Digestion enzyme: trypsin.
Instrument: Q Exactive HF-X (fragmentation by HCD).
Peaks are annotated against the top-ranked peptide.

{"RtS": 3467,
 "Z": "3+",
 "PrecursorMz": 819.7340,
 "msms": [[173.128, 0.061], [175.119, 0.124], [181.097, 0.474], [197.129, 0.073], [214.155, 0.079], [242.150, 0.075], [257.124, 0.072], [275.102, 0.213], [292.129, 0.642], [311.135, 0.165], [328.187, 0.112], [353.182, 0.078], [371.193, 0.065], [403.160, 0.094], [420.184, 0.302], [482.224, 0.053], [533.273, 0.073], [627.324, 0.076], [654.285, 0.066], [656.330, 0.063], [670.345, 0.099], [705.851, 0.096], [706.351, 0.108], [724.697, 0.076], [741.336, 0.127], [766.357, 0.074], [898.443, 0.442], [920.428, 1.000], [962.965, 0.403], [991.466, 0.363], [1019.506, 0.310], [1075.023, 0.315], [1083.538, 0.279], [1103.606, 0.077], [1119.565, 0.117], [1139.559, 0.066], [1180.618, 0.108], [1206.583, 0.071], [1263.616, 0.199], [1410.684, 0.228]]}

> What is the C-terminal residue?
R (arginine).

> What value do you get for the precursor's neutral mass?
With 1.00728 as the proton mass, (m/z − 1.00728) × 3 = 2456.180 Da.

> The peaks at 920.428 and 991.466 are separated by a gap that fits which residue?
It works out to 71.038, which fits alanine (A) (residue mass 71.037).

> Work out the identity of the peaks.
175.119: y1
214.155: int. QL-CO
242.150: int. QL
257.124: int. QQ
275.102: b2-NH3
292.129: b2
353.182: int. QLE-H2O
371.193: int. QLE
403.160: b3-NH3
420.184: b3
533.273: b4
705.851: y13²⁺
706.351: y13²⁺+i
766.357: y6
898.443: y18²⁺
920.428: y8
962.965: y19²⁺
991.466: y9
1019.506: y20²⁺
1075.023: y21-NH3²⁺
1083.538: y21²⁺
1119.565: y10
1206.583: y11
1263.616: y12
1410.684: y13

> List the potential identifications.
YQQLEGAGTVFGSKAPGPAMYER (prob. 0.99)

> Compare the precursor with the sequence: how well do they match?
The computed m/z is 819.7338; the error is therefore +0.3 ppm.